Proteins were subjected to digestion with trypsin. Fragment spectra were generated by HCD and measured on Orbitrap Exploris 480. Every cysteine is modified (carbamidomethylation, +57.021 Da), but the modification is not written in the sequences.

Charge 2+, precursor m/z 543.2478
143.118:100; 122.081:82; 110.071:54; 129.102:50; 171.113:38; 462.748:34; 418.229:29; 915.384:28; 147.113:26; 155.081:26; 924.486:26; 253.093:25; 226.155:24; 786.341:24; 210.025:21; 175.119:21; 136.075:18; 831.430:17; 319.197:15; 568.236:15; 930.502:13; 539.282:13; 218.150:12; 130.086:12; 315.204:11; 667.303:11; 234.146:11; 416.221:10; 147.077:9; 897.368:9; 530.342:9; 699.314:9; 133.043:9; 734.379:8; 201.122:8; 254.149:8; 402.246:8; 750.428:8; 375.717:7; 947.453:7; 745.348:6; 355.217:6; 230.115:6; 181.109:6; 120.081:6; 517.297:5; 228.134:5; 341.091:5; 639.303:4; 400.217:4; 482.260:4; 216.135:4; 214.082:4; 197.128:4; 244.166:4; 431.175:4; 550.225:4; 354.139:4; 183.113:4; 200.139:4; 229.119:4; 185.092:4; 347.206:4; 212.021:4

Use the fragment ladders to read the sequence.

For the precursor at m/z 543.2478 in charge state 2+, the neutral mass is 1084.481 Da.

Series: y; read from: C-terminus; start: water plus a proton (19.018):
y1 147.113: +128.095 = K
y2 218.150: +71.037 = A
y3 319.197: +101.047 = T
y4 482.260: +163.063 = Y
y5 539.282: +57.022 = G
y6 699.314: +160.032 = C(+57.02)
y7 786.341: +87.027 = S
y8 915.384: +129.043 = E
Taking the last y ion from MH+ leaves 170.10 = a mass that would fit A + V, or G + L/I

These steps get as far as <170.10>ESCGYTAK, leaving the gaps open.

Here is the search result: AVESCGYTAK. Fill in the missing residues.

170.10: AV, 170.106 by calculation
Peptide mass: 1084.486 Da (calculated).

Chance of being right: 99%
Identified fragments: y1-H2O at 129.102 | y1-NH3 at 130.086 | C(cam) immonium at 133.043 | Y immonium at 136.075 | a2 at 143.118 | y1 at 147.113 | b2 at 171.113 | y2-H2O at 200.139 | y2-NH3 at 201.122 | y2 at 218.150 | y3 at 319.197 | y4 at 482.260 | y5 at 539.282 | y6 at 699.314 | y7 at 786.341 | y8-H2O at 897.368 | y8 at 915.384